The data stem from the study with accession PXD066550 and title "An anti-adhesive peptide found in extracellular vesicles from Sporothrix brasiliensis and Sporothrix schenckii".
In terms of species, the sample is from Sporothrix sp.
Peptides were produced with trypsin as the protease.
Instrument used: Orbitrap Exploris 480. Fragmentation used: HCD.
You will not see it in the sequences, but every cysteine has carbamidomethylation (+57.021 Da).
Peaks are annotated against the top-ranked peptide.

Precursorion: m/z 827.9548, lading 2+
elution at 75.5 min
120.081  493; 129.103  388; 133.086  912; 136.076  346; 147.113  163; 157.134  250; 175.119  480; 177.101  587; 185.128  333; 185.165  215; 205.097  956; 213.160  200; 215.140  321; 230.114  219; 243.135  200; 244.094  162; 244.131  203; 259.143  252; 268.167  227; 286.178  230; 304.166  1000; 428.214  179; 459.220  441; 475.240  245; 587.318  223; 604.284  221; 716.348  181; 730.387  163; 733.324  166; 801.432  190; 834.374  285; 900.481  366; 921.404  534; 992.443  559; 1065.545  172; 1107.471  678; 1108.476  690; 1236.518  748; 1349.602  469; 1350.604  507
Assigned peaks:
459.220: y5
900.481: y9
185.128: b2
157.134: a2
286.178: b3
268.167: b3-H2O
587.318: y6
716.348: y7
244.094: y3-NH3
Top candidate: ALTLDQLALEKPTGAN
Confidence: good
Calculated monoisotopic mass: 1653.8938 Da; Mass error: +0.8 ppm; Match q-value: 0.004; Cleavage: one end was not made by the enzyme; Order not shown by the fragments: A1-L2, L4-L7, A8-L9, P12-N16